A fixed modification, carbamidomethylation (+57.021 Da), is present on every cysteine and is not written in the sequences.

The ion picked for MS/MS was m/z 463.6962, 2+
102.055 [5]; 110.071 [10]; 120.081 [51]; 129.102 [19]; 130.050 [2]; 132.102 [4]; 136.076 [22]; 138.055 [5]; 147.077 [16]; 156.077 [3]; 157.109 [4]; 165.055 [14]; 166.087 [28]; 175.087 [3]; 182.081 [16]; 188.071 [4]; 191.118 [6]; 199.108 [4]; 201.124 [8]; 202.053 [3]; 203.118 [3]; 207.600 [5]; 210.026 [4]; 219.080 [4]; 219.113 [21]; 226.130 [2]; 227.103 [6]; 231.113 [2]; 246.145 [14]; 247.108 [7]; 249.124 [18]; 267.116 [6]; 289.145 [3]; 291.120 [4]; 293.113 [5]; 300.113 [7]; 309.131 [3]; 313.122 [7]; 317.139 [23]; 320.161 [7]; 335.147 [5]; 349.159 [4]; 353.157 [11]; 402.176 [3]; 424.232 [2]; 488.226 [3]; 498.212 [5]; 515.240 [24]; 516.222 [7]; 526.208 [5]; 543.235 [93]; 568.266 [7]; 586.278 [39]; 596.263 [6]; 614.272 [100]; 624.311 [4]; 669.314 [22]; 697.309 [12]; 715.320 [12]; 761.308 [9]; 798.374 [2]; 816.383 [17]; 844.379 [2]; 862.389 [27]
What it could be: {"RCPEAM[+15.9949]F": "strong, 95%"}
Modifications: oxidation on M6
Formula: C38H59N11O12S2
Monoisotopic mass: 925.3786 Da
Mass error: -0.8 ppm
Explained intensity: 56%
Bonds covered: 4 of 6
Source protein: Actin-1 (act-1, P0DM41)
Protein positions: 257-263
Ion assignments: b5 (614.272), b4 (543.235), imm(F) (120.081), a5 (586.278), y1 (166.087), a4 (515.240), b2 (317.139), y2-CH4SO (249.124), b6-CH4SO (697.309), b6 (761.308), y3-CH4SO (320.161), y2 (313.122), b2-NH3 (300.113), int. PE (227.103), b5-H2O (596.263), b4-NH3 (526.208), imm(E) (102.055), int. PE-CO (199.108), int. AM[+15.9949] (219.080), a2 (289.145)

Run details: Taxonomy: Caenorhabditis elegans. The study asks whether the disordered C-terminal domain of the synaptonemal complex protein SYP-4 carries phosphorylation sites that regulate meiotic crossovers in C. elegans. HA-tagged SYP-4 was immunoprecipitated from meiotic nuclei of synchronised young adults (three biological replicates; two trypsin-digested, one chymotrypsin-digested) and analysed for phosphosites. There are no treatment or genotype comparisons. Conditions of this sample: strain: syp-4::ha(ie29); gfp::cosa-1(meIs8); genotype: HA-tagged SYP-4, GFP-tagged COSA-1; material: meiotic nuclei from germline; time: young adult (48 hours after L1); medium: peptone-enriched nematode growth medium with E. coli OP50; treatment: bait: anti-HA antibody (SYP-4::HA); extract: anti-HA immunoprecipitation, in-gel digestion. Digestion enzyme: chymotrypsin.